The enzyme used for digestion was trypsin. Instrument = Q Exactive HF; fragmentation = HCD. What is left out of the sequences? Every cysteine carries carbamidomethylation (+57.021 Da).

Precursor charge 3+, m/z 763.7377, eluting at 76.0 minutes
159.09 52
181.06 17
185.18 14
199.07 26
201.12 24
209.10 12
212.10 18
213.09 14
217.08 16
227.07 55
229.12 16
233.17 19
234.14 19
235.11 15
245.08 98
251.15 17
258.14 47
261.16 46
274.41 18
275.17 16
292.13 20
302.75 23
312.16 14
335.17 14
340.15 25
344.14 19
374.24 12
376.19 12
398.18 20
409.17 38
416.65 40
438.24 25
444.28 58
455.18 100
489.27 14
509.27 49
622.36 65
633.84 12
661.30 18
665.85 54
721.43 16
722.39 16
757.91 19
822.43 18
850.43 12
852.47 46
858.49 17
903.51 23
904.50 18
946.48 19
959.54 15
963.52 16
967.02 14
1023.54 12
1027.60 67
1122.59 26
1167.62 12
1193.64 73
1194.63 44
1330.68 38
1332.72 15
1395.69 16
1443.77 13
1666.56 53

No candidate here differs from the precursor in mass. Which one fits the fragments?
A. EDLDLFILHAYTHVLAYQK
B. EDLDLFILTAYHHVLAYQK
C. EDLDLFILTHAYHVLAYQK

EDLDLFILHAYTHVLAYQK, listed as A. b and y ions matched: 16 for A, 12 for B and 12 for C.

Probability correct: 99%
Peak labels: {"201.12": "internal DL-CO", "209.10": "internal HA", "217.08": "a2", "227.07": "b2-H2O", "229.12": "internal DL", "233.17": "internal LF-CO", "235.11": "internal AY", "245.08": "b2", "251.15": "internal LH", "258.14": "y2-NH3", "261.16": "internal LF", "275.17": "y2", "292.13": "internal YQ", "340.15": "b3-H2O", "344.14": "internal DLD", "374.24": "internal LFI", "376.19": "internal DLF", "438.24": "y3", "455.18": "b4-H2O", "489.27": "internal LDLF", "509.27": "y4", "622.36": "y5", "665.85": "b11 2+", "721.43": "y6", "722.39": "y12 2+", "852.47": "y14 2+", "858.49": "y7", "959.54": "y8", "1122.59": "y9", "1167.62": "b10", "1193.64": "y10", "1330.68": "b11", "1443.77": "y12"}